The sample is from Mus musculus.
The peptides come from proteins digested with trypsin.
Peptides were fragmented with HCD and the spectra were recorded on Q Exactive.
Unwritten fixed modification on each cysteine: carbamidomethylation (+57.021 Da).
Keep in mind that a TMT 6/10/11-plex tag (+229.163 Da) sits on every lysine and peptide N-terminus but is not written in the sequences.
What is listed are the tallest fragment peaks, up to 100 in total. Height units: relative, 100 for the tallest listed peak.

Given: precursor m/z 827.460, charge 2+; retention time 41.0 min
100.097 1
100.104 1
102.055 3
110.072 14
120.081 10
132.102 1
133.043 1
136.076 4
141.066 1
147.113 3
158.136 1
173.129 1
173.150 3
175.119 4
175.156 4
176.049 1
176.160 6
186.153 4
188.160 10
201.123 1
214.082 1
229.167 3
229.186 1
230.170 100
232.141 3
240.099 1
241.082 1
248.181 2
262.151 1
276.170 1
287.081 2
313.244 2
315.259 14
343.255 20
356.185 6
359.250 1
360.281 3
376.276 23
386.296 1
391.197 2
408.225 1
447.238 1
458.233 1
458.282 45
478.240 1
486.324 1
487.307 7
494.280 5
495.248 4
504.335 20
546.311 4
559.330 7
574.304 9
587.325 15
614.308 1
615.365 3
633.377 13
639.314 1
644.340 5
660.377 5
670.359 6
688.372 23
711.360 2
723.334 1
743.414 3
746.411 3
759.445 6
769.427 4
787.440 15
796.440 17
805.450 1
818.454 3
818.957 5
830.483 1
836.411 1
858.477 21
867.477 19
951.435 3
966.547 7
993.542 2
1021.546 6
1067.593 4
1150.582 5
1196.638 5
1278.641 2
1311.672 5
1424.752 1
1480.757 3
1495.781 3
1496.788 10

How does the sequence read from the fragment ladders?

With m/z 827.460 and charge 2+, the precursor has a neutral mass of 1652.905 Da.

For the y series, read from the C-terminus and start from water plus a proton (19.018):
y1 376.276: +357.258 = K(+229.16)
y2 504.335: +128.059 = Q
y3 633.377: +129.042 = E
y4 796.440: +163.063 = Y
y5 867.477: +71.037 = A
y6 966.547: +99.070 = V
y7 1067.593: +101.046 = T
y8 1196.638: +129.045 = E
y9 1311.672: +115.034 = D
Gap from the last y ion to MH+: 342.24 = L/I with the terminal +229.16

b ladder as read from the N-terminus, with a proton (1.007) as the base:
b1 343.255: +342.248 = L/I with the terminal +229.16
b2 458.282: +115.027 = D
b3 587.325: +129.043 = E
b4 688.372: +101.047 = T
b5 787.440: +99.068 = V
b6 858.477: +71.037 = A
b7 1021.546: +163.069 = Y
b8 1150.582: +129.036 = E
b9 1278.641: +128.059 = Q
Beyond the last b ion, up to the whole peptide (MH+, less water): 357.26 = K(+229.16)

This spectrum was matched to LDETVAYEQK, which has a computed mass of 1652.903 Da. The ladders do not distinguish L from I.

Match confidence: 99%
Explained peaks: 230.170 -> tag ion | 458.282 -> b2+ | 376.276 -> y1+ | 688.372 -> b4+ | 858.477 -> b6+ | 504.335 -> y2+ | 343.255 -> b1+ | 867.477 -> y5+ | 796.440 -> y4+ | 787.440 -> b5+ | 587.325 -> b3+ | 315.259 -> a1+ | 633.377 -> y3+ | 559.330 -> a3+ | 487.307 -> y2-NH3+ | 966.547 -> y6+ | 759.445 -> a5+ | 1021.546 -> b7+ | 670.359 -> b4-H2O+ | 1150.582 -> b8+ | 1196.638 -> y8+ | 1311.672 -> y9+ | 818.957 -> prec-H2O++ iso1 | 660.377 -> a4+ | 136.076 -> Imm-Y | 1067.593 -> y7+ | 769.427 -> b5-H2O+ | 102.055 -> Imm-E | 615.365 -> y3-H2O+ | 818.454 -> prec-H2O++ | 1278.641 -> b9+ | 993.542 -> a7+ | 201.123 -> int. TV | 486.324 -> y2-H2O+ | 830.483 -> a6+ | 173.129 -> int. TV-CO | 359.250 -> y1-NH3+